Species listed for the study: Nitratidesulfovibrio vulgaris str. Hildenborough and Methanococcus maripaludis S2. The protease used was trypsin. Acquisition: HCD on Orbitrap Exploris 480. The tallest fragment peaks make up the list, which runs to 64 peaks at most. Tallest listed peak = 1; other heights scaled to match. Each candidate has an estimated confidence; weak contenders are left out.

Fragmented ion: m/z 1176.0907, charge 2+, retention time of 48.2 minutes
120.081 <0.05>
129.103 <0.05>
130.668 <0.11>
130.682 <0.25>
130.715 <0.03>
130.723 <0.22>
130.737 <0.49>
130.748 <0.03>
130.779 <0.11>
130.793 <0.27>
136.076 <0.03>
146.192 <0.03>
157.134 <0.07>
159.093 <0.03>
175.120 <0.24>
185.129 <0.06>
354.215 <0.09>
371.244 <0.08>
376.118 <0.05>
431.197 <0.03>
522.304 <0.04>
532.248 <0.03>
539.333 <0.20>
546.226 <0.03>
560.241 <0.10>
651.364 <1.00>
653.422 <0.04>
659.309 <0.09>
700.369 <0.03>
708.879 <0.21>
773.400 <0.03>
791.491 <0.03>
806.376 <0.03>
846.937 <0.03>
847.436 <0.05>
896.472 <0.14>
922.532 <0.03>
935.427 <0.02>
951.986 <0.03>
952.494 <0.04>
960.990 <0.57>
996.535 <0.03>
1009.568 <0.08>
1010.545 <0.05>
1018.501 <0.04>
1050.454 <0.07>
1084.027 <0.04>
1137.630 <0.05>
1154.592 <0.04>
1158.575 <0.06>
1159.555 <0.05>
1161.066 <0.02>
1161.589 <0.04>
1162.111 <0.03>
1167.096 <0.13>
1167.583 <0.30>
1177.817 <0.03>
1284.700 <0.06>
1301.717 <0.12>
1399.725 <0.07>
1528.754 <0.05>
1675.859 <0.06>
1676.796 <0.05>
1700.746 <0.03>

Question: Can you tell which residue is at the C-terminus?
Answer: Arginine, R.

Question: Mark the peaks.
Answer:
* 175.120 = y_1
* 371.244 = y_3
* 539.333 = y_5
* 1301.717 = y_11
* 651.364 = y_11(2+)
* 708.879 = y_12(2+)
* 773.400 = y_13(2+)
* 846.937 = y_14(2+)
* 896.472 = y_15(2+)
* 960.990 = y_16(2+)
* 1018.501 = y_17(2+)
* 1084.027 = y_18(2+)
* 185.129 = b_2
* 431.197 = b_4
* 560.241 = b_5
* 659.309 = b_6
* 806.376 = b_7
* 935.427 = b_8
* 1050.454 = b_9
* 354.215 = y_3-NH3
* 522.304 = y_5-NH3
* 791.491 = y_7-NH3
* 922.532 = y_8-NH3
* 1009.568 = y_9-NH3
* 1137.630 = y_10-NH3
* 1284.700 = y_11-NH3
* 1399.725 = y_12-NH3
* 700.369 = y_12-NH3(2+)
* 1528.754 = y_13-NH3
* 951.986 = y_16-H2O(2+)
* 157.134 = a_2
* 532.248 = a_5
* 1167.096 = p-H2O(2+)
* 1167.583 = p-NH3(2+)
* 376.118 = MDE internal
* 120.081 = Imm-F
* 847.436 = y_14(2+) M+1
* 952.494 = y_16-H2O(2+) M+1

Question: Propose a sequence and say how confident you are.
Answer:
  AIMDEVFEDFQSMRLPAPVR (99%)

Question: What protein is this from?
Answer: Sulfite reductase, dissimilatory-type subunit beta (dsvB, P45575, Nitratidesulfovibrio vulgaris), residues 164 to 183.

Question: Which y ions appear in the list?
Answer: y1, y3, y5, y11, y12, y13, y14, y15, y16, y17 and y18.

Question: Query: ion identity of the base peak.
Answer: The identity of the m/z 651.364 peak is y_11(2+): the last 11 residues (FQSMRLPAPVR), charge 2+.